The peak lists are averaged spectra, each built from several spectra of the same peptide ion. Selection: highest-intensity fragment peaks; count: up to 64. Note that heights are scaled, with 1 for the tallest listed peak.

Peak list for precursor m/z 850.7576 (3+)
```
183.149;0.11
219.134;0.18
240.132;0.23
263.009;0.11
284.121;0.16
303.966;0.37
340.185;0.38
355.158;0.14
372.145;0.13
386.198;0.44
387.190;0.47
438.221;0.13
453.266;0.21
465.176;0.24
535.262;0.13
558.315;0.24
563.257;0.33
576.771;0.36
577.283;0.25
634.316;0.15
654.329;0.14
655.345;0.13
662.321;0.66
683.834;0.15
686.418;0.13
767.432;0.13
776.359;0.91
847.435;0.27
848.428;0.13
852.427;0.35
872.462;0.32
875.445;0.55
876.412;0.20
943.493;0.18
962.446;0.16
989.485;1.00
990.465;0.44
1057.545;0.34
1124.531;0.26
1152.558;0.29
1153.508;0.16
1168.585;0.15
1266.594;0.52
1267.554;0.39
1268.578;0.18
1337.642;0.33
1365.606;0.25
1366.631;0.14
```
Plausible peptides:
1. RGDYAVNVNYNVQNAGEKPLEIS (prob. 99%)
Formula: C110H172N32O38
Monoisotopic mass: 2549.2510 Da
Intensity explained: 65%
Backbone bonds with an ion: 14 of 22
From protein: Membrane protein insertase YidC (yidC, P25714)
Matched peaks:
- 219.134: y2
- 340.185: int(PLE)
- 372.145: int(NAGE)
- 386.198: int(AGEK)
- 438.221: b8^2
- 453.266: int(PLEI)
- 535.262: a5
- 558.315: y5
- 563.257: b5
- 576.771: b10^2
- 634.316: y12-17^2
- 662.321: b6
- 686.418: y6
- 776.359: b7
- 847.435: a8
- 848.428: a8 13C
- 872.462: y8
- 875.445: b8
- 943.493: y9
- 989.485: b9
- 1057.545: y10
- 1152.558: b10
- 1168.585: y11-17
- 1266.594: b11
- 1337.642: a12
- 1365.606: b12
- 1366.631: b12 13C

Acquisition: The sample derives from Escherichia coli. The spectra were recorded with HCD fragmentation.